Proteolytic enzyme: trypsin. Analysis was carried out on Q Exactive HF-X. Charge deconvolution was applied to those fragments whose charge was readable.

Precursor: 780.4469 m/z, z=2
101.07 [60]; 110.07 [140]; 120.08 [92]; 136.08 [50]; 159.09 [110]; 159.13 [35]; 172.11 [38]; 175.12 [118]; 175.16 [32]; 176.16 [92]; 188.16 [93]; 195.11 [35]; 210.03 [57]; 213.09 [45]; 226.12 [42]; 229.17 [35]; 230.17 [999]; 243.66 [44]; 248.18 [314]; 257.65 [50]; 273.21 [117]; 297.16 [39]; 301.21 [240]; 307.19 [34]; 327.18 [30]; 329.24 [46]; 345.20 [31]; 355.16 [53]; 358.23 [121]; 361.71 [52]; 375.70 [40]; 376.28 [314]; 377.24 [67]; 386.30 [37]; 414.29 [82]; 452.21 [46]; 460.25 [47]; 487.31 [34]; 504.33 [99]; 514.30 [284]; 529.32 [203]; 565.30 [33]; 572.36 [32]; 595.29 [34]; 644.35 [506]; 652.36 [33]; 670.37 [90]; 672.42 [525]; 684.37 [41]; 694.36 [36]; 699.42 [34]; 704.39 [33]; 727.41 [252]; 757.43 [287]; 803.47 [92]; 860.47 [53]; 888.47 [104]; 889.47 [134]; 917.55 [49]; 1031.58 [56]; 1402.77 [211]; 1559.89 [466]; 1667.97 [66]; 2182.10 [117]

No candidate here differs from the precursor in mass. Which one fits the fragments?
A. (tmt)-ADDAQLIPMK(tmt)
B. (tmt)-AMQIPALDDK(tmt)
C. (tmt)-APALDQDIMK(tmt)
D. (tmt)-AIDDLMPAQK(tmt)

Choice D ((tmt)-AIDDLMPAQK(tmt)).

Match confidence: 99%
Fragment matches: 101.07: imm. Q | 230.17: tag ion | 273.21: a1 | 297.16: internal-PAQ | 301.21: b1 | 376.28: y1 | 386.30: a2 | 414.29: b2 | 487.31: y2-NH3 | 504.33: y2 | 529.32: b3 | 644.35: b4 | 672.42: y4 | 757.43: b5 | 803.47: y5 | 860.47: a6 | 888.47: b6 | 1031.58: y7 | 1559.89: precursor